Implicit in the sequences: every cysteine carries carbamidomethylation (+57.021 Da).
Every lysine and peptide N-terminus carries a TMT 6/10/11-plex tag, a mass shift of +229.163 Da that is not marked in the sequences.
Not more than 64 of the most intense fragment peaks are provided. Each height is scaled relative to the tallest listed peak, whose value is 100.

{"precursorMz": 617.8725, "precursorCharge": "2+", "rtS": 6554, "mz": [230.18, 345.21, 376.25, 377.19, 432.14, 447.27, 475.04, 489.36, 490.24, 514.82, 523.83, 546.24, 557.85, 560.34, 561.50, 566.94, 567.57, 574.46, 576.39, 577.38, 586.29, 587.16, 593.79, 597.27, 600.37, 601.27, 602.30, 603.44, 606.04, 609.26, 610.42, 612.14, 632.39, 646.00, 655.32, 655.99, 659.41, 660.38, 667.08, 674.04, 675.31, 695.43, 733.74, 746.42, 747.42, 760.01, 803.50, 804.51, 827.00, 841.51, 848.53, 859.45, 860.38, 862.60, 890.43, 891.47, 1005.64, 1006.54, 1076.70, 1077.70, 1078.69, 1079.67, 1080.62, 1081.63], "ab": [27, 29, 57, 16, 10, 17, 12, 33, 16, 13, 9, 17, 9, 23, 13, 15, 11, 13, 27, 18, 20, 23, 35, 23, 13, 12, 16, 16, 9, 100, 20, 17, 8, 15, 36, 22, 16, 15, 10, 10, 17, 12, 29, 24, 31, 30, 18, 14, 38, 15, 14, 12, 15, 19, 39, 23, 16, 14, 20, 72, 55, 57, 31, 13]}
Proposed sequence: DSGGISIK
Certainty: 99%
Formula: C48[13C]8H97N11[15N]2O17 | Calculated mass: 1233.7334 Da | Mass error: -2.4 ppm | Matched intensity: 30% | Bonds covered: 6 of 7 | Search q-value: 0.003 | Measured neutral mass: 1233.730 Da | Residues the ladder does not order: none
Annotated peaks: 345.21 b1 | 376.25 y1 | 377.19 y1 M+1 | 432.14 b2 | 489.36 y2 | 546.24 b4 | 576.39 y3 | 609.26 precursor-H2O++ | 659.41 b5 | 746.42 b6 or y5 | 803.50 y6 | 841.51 b7-H2O | 859.45 b7 | 890.43 y7 | 891.47 y7 M+1

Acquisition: Species sampled: Rattus norvegicus. Experimental condition: strain: Han Wistar (RjHan:WI); time: 12 weeks on diet; diet: CDAA and CSAA animals mixed in one TMT plex. Proteins were cut into peptides with trypsin. MS instrument: Orbitrap Fusion Lumos | fragmentation: CID. The fragment scans are low resolution (about ±0.5 m/z).